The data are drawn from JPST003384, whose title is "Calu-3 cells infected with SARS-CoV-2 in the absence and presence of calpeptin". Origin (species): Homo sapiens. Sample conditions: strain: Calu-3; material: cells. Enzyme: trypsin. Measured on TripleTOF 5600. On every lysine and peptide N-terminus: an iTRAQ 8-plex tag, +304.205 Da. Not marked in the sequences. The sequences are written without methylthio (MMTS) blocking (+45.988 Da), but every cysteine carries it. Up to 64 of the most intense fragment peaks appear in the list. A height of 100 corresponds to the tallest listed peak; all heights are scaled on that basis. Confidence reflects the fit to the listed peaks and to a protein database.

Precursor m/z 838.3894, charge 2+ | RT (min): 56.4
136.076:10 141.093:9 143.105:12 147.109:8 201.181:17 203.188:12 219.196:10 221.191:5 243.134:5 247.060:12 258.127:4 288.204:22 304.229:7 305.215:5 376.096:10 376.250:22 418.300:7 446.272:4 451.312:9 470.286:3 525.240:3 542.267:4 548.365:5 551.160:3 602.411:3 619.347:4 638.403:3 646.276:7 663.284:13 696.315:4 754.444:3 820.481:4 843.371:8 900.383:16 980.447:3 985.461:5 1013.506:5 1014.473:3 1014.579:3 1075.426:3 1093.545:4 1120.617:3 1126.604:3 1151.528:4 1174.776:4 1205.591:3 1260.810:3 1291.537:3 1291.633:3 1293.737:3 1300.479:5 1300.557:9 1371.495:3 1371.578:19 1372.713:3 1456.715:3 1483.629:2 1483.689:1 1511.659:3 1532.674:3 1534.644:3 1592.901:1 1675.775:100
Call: ACGNFGIPCELR (very strong, 99%)
Molecular formula: C63[13C]7H114N19[15N]O19S4; Calculated monoisotopic mass: 1674.7657 Da; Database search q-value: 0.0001; From protein: Bifunctional phosphoribosylaminoimidazole carboxylase/phosphoribosylaminoimidazole succinocarboxamide synthetase (PAICS, P22234); Protein positions: 287-298; Organism: Homo sapiens; Residues whose order the peaks leave open: G3-N4, G6-I7, P8-E10, L11-R12
What each peak is:
288.20: y2
663.28: y5
1151.53: y10
376.25: b1
525.24: b2
696.32: b4
843.37: b5
646.28: y5-NH3
1371.58: b10-NH3
1483.63: b11-H2O
1675.78: p
376.10: int. PCE